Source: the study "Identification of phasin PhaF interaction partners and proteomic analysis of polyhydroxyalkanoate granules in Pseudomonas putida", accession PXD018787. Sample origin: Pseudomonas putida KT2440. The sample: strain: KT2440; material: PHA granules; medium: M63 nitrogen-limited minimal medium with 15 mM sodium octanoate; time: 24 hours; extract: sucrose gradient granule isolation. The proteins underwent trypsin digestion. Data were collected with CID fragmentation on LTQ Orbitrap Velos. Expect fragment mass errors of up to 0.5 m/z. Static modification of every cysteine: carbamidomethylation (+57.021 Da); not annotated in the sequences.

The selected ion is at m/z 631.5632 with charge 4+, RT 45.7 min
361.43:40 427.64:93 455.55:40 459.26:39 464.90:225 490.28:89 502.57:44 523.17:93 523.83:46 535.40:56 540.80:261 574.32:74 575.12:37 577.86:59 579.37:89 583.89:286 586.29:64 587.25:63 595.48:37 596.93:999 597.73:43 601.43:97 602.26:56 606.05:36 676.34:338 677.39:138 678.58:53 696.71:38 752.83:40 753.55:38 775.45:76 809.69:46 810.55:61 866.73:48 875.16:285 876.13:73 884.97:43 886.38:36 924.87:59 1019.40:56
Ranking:
1. RIDKELDAANHQLDEVGEEVSR: 90%
Modified residues: none
Elemental formula: C104H171N33O40
Calculated monoisotopic mass: 2522.2361 Da
Precursor mass error: -4.9 ppm
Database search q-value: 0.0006
Protein: Poly granule-associated protein (PP_5008, Q88D20)
Residues: 62-83
Species: Pseudomonas putida
Precursor neutral mass: 2522.224 Da
Order taken from the database: R1-L6, D7-Q12, G17-E18, V20-R22
Fragment assignments:
361.43 40 y3
427.64 93 ?
455.55 40 ?
459.26 39 ?
464.90 225 b12(3+)
490.28 89 y4
502.57 44 ?
523.17 93 ?
523.83 46 ?
535.40 56 ?
540.80 261 b14(3+)
574.32 74 ?
575.12 37 ?
577.86 59 ?
579.37 89 ?
583.89 286 b15(3+)
586.29 64 ?
587.25 63 ?
595.48 37 ?
596.93 999 ?
597.73 43 ?
601.43 97 y5-H2O
602.26 56 ?
606.05 36 ?
676.34 338 y6
677.39 138 y6 iso1
678.58 53 ?
696.71 38 ?
752.83 40 ?
753.55 38 ?
775.45 76 y7
809.69 46 ?
810.55 61 b14(2+)
866.73 48 ?
875.16 285 b15(2+)
876.13 73 ?
884.97 43 y16(2+)
886.38 36 y8-H2O
924.87 59 ?
1019.40 56 y9